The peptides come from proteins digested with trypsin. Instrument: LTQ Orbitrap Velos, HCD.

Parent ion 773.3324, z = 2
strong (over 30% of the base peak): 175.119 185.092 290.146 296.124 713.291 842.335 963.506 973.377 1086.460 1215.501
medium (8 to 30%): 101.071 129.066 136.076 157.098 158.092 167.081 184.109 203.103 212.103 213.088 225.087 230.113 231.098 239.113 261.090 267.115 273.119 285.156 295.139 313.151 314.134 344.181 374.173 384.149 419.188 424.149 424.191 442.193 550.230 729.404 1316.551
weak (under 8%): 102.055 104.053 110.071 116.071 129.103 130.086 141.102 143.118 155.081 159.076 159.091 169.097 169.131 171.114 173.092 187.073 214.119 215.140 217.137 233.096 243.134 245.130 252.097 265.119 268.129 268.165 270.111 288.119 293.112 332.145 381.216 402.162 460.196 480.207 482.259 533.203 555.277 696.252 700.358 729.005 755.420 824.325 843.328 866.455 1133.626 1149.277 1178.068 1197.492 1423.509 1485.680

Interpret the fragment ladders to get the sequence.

Precursor record: m/z 773.3324 | charge 2+ | neutral mass 1544.650 Da.

For the y series, read from the C-terminus and start from water plus a proton (19.018):
y1 175.119: +156.101 = R
y2 290.146: +115.027 = D
y3 419.188: +129.042 = E
y4 550.230: +131.042 = M
y5 713.291: +163.061 = Y
y6 842.335: +129.044 = E
y7 973.377: +131.042 = M
y8 1086.460: +113.083 = L/I
y9 1215.501: +129.041 = E
y10 1316.551: +101.050 = T
Intact peptide (MH+) less the final y ion: 229.11 = a gap, perhaps Q + T

Take a proton (1.007) as the start and read the b series from the N-terminus:
b ion 129.066: +128.059 = a gap, perhaps Q, or A + G
b ion 230.113: +101.047 = T

The steps fix [gap 128.059]TTELMEYMEDR, where a mass stands for residues that they leave open. L = Leu or Ile.

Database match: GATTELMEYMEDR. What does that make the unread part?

128.059: GA, 128.059 by calculation
Total: 1544.649 Da calculated, 1544.650 Da from the precursor.

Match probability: 99%
Labelled peaks: {"101.071": "a2", "102.055": "Imm-E", "104.053": "Imm-M", "129.066": "b2", "136.076": "Imm-Y", "155.081": "internal AT-H2O", "158.092": "y1-NH3", "173.092": "internal AT", "175.119": "y1", "185.092": "internal TT-H2O", "203.103": "internal TT", "212.103": "b3-H2O", "213.088": "internal TE-H2O", "215.140": "internal EL-CO", "217.137": "internal LM-CO", "230.113": "b3", "231.098": "internal TE", "233.096": "internal ME-CO", "243.134": "internal EL", "245.130": "internal LM", "261.090": "internal ME", "265.119": "internal EY-CO", "273.119": "y2-NH3", "290.146": "y2", "293.112": "internal EY", "313.151": "b4-H2O", "314.134": "internal TTE-H2O", "332.145": "internal TTE", "344.181": "internal TEL", "374.173": "internal ELM", "402.162": "y3-NH3", "419.188": "y3", "442.193": "b5-H2O", "533.203": "y4-NH3", "550.230": "y4", "555.277": "b6-H2O", "713.291": "y5", "824.325": "y6-H2O", "842.335": "y6", "973.377": "y7", "1086.460": "y8", "1197.492": "y9-H2O", "1215.501": "y9", "1316.551": "y10"}